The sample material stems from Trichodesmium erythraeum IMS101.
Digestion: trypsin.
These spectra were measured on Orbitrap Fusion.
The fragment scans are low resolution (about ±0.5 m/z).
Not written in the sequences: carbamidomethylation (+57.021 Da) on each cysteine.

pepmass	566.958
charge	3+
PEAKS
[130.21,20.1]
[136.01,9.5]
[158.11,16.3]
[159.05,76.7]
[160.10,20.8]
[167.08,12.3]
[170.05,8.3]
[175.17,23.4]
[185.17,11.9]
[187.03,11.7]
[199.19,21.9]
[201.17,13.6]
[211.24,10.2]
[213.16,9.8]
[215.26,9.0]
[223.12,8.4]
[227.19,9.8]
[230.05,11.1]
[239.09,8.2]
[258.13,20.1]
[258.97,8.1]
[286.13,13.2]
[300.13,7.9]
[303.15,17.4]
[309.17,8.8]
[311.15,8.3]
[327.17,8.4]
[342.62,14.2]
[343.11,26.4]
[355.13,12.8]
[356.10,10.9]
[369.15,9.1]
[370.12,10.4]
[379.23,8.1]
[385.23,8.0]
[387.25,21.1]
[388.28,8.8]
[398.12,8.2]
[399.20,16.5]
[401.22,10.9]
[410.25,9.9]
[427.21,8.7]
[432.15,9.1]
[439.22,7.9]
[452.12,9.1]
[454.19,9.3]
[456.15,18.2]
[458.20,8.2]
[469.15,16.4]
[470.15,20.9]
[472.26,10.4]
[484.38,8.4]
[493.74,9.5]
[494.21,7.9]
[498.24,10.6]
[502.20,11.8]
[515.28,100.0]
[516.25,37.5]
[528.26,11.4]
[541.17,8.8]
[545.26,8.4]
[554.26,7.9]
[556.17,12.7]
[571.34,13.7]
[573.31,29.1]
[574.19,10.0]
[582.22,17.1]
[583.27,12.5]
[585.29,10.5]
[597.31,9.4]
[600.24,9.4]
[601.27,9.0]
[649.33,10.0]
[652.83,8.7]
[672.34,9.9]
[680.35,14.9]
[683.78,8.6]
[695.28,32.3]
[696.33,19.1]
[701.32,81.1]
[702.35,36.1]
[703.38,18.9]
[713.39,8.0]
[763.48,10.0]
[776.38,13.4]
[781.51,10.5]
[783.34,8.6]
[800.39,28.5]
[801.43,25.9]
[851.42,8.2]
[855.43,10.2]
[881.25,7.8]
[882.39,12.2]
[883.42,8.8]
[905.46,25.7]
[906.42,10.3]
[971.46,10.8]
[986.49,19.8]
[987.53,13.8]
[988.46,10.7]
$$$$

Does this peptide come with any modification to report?
None to report.

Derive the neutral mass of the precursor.
1697.852 Da = 3 × (m/z − 1.00728).

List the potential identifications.
1) QENDLLWVWPDRK, 99%

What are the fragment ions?
303.15: y2 | 515.28: y4 | 701.32: y5 | 800.39: y6 | 986.49: y7 | 493.74: y7^2 | 600.24: b5 | 713.39: b6 | 286.13: y2-NH3 | 498.24: y4-NH3 | 355.13: b3-NH3 | 469.15: b4-H2O | 470.15: b4-NH3 | 582.22: b5-H2O | 695.28: b6-H2O | 881.25: b7-H2O | 230.05: a2 | 258.13: b2 or y4^2 | 401.22: y3-NH3 or y6^2 | 159.05: Imm-W | 516.25: y4 13C | 696.33: b6-H2O 13C | 702.35: y5 13C | 987.53: y7 13C

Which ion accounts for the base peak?
The m/z 515.28 peak is y4, meaning the last 4 residues (PDRK), charge 1+.